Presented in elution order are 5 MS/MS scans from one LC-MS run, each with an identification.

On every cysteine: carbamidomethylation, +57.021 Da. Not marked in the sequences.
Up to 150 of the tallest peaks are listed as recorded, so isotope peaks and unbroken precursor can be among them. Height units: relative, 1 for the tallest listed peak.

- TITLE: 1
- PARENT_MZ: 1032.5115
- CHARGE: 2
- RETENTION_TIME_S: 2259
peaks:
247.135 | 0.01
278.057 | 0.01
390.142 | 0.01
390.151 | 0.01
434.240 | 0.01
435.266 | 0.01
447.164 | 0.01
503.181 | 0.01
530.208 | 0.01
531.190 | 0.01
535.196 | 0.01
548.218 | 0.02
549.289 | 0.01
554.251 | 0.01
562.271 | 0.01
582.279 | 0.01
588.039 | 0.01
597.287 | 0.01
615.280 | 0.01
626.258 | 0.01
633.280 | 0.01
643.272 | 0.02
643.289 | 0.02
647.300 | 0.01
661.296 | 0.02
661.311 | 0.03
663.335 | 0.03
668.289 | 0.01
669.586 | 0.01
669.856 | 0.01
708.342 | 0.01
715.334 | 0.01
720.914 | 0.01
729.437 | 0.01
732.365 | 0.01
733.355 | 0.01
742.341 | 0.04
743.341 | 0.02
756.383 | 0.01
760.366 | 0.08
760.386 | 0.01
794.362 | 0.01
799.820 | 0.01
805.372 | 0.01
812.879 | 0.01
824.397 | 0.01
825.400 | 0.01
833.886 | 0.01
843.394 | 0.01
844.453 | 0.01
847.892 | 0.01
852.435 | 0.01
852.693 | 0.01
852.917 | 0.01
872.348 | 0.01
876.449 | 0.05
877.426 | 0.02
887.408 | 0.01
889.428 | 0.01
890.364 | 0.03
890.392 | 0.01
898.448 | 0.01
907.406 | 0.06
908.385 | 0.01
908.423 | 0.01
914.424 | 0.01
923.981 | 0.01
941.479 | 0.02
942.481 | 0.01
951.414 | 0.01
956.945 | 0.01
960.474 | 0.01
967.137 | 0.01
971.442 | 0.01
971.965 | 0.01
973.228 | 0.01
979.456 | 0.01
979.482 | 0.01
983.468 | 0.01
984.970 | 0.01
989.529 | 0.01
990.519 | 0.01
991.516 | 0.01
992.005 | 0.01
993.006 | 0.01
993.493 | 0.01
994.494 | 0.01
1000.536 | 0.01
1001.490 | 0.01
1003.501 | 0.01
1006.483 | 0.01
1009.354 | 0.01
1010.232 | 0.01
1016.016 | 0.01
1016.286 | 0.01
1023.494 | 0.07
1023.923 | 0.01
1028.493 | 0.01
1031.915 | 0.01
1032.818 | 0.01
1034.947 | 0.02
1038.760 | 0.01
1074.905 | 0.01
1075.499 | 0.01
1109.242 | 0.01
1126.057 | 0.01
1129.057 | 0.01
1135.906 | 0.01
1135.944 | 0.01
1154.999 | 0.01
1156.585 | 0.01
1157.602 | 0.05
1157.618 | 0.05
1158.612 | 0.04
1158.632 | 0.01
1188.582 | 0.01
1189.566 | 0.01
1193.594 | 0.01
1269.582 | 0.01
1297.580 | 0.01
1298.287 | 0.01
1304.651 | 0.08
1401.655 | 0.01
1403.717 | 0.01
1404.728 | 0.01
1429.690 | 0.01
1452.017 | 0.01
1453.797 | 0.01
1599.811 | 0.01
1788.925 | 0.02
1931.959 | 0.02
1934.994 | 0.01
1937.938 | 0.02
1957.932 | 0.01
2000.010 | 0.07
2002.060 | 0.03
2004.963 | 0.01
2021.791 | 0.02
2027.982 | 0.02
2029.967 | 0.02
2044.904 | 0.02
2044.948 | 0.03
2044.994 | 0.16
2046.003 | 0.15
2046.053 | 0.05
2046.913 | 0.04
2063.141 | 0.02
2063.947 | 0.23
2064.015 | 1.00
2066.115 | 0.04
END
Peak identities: y5 at 549.289, y6 at 663.335, y8 at 876.449, y9 at 989.529, y11 at 1157.618, y12 at 1304.651, y13 at 1403.717, y17 at 1788.925, b3 at 390.142, b4 at 447.164, b5 at 548.218, b6 at 661.296, b7 at 760.366, b8 at 907.406, b10 at 1075.499, b11 at 1188.582, y15-H2O at 1599.811, b5-H2O at 530.208, b5-NH3 at 531.190, b6-H2O at 643.289, b7-H2O at 742.341, b8-NH3 at 890.364, precursor-H2O²⁺ at 1023.494, precursor at 2064.015, b7-H2O iso1 at 743.341, y11 iso1 at 1158.612, y13 iso1 at 1404.728
Candidates, best first:
1) M(ox)QNGTLVM(ox)PAINVNDSVTK [high, 99%]

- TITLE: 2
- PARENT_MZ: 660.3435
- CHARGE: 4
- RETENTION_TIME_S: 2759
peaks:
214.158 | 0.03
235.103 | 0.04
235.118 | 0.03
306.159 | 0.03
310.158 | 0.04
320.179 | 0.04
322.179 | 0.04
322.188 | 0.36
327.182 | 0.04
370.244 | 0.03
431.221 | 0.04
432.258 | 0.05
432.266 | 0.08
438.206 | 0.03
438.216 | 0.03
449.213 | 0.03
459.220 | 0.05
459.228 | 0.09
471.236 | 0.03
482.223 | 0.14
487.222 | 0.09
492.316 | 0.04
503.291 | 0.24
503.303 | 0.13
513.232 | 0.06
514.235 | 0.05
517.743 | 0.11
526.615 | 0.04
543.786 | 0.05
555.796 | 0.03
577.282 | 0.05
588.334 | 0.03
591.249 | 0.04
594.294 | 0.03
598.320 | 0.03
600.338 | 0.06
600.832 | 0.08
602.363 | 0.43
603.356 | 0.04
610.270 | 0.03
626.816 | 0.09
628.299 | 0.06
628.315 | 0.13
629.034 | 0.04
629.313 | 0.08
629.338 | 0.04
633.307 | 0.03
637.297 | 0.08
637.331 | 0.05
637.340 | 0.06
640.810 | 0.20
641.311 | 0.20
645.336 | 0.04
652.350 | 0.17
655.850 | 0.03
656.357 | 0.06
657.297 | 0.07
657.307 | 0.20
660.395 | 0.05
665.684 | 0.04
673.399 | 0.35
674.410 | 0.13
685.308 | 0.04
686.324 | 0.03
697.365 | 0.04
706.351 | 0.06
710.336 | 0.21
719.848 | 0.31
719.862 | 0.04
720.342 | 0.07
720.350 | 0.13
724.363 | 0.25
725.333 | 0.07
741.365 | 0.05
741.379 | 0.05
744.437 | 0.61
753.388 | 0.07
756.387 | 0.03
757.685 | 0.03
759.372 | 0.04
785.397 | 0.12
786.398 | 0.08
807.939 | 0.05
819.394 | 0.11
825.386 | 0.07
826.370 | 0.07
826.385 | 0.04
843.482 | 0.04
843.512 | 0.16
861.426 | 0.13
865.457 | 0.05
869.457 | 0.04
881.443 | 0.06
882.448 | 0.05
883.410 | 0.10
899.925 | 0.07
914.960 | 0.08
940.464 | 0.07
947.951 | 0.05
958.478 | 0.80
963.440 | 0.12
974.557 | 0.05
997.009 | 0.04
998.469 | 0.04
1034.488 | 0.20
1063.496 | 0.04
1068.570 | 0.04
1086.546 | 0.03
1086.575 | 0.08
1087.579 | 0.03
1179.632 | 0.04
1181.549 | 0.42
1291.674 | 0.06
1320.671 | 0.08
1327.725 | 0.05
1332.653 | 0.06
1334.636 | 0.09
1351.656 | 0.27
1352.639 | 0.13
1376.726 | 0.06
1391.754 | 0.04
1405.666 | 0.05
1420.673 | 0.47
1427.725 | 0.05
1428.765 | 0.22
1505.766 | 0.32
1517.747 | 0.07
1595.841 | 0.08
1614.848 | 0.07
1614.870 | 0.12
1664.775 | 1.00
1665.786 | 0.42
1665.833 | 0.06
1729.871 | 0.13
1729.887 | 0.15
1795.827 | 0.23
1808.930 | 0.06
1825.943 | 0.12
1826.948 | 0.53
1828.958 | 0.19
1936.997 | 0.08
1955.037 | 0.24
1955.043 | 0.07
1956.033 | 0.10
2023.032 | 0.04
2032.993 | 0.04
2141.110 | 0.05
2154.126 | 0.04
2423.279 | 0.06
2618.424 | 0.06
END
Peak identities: y4 at 432.258, y5 at 503.291, y6 at 602.363, y7 at 673.399, y8 at 744.437, y9 at 843.512, y10 at 974.557, y12²⁺ at 600.832, b7 at 725.333, b8 at 826.370, b9 at 963.440, b9²⁺ at 482.223, b10 at 1034.488, b10²⁺ at 517.743, b11 at 1181.549, b12²⁺ at 640.810, b13 at 1351.656, b14²⁺ at 719.848, b16 at 1664.775, b17 at 1795.827, b18²⁺ at 947.951, y11-NH3 at 1086.575, y11-NH3²⁺ at 543.786, b13-NH3 at 1334.636, b14-H2O at 1420.673, b15-H2O at 1517.747, b15-H2O²⁺ at 759.372, b12²⁺ iso1 at 641.311, b14²⁺ iso1 at 720.350, y11-NH3 iso1 at 1087.579, b16 iso1 at 1665.786
Candidates, best first:
1) RADGNPNTHAFVASPEMVAAVAISGR [fairly high, 90%]

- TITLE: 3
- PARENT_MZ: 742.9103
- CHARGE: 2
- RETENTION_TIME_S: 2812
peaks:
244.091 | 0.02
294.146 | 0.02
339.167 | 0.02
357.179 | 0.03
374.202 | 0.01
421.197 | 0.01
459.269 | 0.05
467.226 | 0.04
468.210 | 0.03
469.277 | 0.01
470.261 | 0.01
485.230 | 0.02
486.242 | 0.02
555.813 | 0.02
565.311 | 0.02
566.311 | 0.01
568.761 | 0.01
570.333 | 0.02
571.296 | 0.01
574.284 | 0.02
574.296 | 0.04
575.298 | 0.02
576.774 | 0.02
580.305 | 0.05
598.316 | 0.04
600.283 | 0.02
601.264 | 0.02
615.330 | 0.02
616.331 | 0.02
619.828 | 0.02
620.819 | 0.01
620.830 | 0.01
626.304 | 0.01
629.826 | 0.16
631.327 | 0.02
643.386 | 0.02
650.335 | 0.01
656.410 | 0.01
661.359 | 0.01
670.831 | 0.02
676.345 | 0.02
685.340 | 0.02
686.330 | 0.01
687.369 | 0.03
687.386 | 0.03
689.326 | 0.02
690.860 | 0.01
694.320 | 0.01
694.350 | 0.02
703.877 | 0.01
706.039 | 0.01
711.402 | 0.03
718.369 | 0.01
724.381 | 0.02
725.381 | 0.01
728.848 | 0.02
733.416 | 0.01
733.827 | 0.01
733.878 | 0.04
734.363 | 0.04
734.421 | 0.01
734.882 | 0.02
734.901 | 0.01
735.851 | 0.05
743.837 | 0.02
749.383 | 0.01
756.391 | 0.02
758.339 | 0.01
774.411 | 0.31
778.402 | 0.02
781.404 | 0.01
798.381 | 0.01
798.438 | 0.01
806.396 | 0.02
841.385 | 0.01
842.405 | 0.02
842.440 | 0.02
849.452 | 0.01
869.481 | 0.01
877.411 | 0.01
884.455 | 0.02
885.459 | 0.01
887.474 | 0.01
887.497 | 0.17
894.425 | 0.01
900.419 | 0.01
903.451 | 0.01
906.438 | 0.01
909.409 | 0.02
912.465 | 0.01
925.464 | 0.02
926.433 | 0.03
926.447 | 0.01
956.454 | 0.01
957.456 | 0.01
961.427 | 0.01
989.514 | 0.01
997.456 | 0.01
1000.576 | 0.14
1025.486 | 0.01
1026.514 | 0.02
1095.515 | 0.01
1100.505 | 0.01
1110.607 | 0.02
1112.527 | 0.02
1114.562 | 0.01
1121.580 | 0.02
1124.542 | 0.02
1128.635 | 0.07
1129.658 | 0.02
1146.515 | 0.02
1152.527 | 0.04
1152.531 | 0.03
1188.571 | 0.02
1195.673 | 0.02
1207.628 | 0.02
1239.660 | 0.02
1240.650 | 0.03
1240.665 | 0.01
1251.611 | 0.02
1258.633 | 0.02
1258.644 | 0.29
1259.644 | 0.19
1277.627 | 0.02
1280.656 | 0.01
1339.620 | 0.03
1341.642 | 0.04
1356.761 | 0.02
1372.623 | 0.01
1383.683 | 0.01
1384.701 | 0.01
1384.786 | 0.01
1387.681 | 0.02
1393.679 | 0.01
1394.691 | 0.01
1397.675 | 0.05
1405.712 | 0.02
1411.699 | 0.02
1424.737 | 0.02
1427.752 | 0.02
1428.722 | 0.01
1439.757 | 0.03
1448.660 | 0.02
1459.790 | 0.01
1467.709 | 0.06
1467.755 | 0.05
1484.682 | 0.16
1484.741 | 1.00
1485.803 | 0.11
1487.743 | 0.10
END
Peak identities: y5 at 459.269, y6 at 574.296, y7 at 687.386, y8 at 774.411, y9 at 887.497, y10 at 1000.576, y11 at 1128.635, b2 at 244.091, b3 at 357.179, b4 at 485.230, b5 at 598.316, b6 at 711.402, b7 at 798.438, y8-H2O at 756.391, y9-H2O at 869.481, y11-H2O at 1110.607, y11-H2O²⁺ at 555.813, b3-H2O at 339.167, b4-H2O at 467.226, b4-NH3 at 468.210, b5-H2O at 580.305, b7-NH3 at 781.404, NIQL internal at 469.277, y6 iso1 at 575.298
Candidates, best first:
1) ENIQLISIDGGGLR [high, 99%]

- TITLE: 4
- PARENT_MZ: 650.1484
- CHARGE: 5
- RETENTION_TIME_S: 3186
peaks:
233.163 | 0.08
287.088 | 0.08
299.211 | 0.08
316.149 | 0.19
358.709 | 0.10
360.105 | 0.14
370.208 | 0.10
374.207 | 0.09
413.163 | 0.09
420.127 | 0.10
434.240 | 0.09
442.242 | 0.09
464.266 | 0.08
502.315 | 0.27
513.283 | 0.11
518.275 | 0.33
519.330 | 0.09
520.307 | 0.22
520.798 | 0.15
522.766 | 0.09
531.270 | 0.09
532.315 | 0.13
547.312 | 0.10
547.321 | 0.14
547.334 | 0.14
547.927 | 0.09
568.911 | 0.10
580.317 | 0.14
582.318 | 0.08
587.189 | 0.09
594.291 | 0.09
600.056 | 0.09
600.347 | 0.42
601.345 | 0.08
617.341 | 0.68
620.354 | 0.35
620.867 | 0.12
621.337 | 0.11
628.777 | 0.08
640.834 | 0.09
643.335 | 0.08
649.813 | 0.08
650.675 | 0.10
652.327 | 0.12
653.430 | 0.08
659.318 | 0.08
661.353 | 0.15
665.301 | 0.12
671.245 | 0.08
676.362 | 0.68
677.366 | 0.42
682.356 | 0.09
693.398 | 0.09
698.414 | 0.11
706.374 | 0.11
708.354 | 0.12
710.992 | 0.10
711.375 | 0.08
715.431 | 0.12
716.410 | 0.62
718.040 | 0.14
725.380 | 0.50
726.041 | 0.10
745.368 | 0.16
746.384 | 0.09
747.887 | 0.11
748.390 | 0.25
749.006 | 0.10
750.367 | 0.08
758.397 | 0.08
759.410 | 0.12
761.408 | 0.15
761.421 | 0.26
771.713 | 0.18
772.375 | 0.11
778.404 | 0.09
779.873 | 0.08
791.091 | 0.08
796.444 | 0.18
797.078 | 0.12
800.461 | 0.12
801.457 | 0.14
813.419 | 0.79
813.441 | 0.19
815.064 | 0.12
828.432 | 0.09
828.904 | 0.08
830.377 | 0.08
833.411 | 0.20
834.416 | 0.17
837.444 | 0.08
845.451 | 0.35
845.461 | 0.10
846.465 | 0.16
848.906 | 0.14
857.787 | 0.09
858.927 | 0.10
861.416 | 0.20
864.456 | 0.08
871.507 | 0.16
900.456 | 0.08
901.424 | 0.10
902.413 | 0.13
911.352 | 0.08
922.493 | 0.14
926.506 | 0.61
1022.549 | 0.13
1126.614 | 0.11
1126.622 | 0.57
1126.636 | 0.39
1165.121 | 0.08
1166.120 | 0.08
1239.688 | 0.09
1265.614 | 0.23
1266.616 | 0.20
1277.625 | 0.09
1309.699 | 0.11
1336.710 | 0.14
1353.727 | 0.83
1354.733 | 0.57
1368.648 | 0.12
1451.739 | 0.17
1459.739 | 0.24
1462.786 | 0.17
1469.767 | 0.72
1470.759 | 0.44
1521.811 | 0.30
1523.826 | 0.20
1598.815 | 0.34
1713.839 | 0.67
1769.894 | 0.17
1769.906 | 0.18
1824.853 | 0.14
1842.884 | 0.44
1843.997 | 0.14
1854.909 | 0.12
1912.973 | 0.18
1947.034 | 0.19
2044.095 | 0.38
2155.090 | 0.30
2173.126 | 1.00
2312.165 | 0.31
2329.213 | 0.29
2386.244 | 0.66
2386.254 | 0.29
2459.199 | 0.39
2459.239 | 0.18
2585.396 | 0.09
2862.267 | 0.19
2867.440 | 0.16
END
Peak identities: y5 at 600.347, y7 at 800.461, y8 at 871.507, y12 at 1353.727, y14 at 1521.811, y14²⁺ at 761.408, y17 at 1843.997, y17²⁺ at 922.493, y19 at 2044.095, y19²⁺ at 1022.549, y20 at 2173.126, y22 at 2329.213, y22²⁺ at 1165.121, y23 at 2386.244, b5 at 532.315, b6 at 661.353, b7 at 748.390, y12-NH3 at 1336.710, y20-H2O at 2155.090, y22-NH3 at 2312.165, b6-H2O at 643.335, VES internal at 316.149, y5 iso1 at 601.345, y12 iso1 at 1354.733
Candidates, best first:
1) VFTLAESLGGVESLANHPALMTHASIPAEKR [fairly high, 90%]

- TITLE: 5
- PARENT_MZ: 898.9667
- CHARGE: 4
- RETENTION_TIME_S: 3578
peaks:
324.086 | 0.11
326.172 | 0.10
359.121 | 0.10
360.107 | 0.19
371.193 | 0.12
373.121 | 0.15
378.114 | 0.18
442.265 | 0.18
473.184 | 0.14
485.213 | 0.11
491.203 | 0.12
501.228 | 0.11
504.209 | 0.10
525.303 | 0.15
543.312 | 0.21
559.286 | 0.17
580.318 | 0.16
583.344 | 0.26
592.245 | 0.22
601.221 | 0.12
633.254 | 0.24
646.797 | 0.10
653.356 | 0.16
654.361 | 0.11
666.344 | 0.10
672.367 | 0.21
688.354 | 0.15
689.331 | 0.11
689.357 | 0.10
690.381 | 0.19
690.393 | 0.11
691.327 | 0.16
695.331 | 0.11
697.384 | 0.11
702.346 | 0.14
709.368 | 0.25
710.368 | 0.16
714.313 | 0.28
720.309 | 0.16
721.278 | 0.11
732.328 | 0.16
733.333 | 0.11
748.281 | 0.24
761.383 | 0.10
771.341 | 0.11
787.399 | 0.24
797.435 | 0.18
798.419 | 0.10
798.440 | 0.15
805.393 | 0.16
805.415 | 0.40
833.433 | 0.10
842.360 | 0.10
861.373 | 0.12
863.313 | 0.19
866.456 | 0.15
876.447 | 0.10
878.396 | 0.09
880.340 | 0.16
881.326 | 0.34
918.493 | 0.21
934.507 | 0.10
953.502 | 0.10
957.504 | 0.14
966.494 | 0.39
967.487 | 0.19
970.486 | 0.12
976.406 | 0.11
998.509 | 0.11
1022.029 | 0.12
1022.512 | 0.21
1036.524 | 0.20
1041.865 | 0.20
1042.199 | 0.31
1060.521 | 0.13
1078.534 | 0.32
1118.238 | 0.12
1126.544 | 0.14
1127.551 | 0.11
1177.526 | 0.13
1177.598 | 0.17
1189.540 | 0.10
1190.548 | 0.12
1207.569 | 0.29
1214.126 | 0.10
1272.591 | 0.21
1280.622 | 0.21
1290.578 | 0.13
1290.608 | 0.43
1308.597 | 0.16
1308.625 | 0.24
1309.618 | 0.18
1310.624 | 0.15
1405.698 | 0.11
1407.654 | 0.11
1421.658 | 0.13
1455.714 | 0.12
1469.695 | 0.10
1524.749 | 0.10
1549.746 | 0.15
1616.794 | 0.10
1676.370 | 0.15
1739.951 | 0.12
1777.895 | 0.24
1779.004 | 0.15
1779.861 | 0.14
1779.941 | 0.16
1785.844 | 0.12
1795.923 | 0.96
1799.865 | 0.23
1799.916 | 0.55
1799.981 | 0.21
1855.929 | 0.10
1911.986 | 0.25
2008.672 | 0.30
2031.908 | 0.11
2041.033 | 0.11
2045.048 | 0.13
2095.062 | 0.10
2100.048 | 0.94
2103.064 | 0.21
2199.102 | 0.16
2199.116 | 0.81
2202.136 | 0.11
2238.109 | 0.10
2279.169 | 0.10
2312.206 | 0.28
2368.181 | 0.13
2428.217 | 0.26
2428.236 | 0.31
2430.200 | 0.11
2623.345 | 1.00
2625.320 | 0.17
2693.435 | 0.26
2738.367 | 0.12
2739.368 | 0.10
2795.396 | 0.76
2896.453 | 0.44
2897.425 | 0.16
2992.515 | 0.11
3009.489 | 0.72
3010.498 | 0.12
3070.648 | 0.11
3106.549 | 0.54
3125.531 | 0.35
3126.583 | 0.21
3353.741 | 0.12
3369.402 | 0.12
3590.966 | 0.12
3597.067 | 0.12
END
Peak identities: y7 at 866.456, y15 at 1739.951, y17 at 1911.986, y18²⁺ at 1022.029, y19 at 2100.048, y20 at 2199.116, y21 at 2312.206, y22²⁺ at 1214.126, y24 at 2623.345, y25 at 2738.367, y26 at 2795.396, y27 at 2896.453, y29³⁺ at 1041.865, b4 at 371.193, b6 at 583.344, b7 at 697.384, b10 at 970.486, y14-NH3²⁺ at 797.435, y29-NH3 at 3106.549, b31-H2O at 3125.531, y29³⁺ iso1 at 1042.199, y25 iso1 at 2739.368
Candidates, best first:
1) IEAGVINTGDPVDIVGMGDEKLTSTITGVEMFRK [fairly high, 90%]

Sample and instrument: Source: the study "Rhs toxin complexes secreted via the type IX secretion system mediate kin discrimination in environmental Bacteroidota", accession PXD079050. The biological source of the sample is Chryseobacterium nematophagum. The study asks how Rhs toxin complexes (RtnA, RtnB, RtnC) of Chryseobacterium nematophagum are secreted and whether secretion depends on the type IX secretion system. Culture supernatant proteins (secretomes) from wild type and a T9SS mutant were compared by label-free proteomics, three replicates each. Conditions of this sample: material: culture supernatant (secreted proteins); time: overnight culture; extract: TCA precipitation. Protease used: trypsin. Spectrometer: timsTOF HT.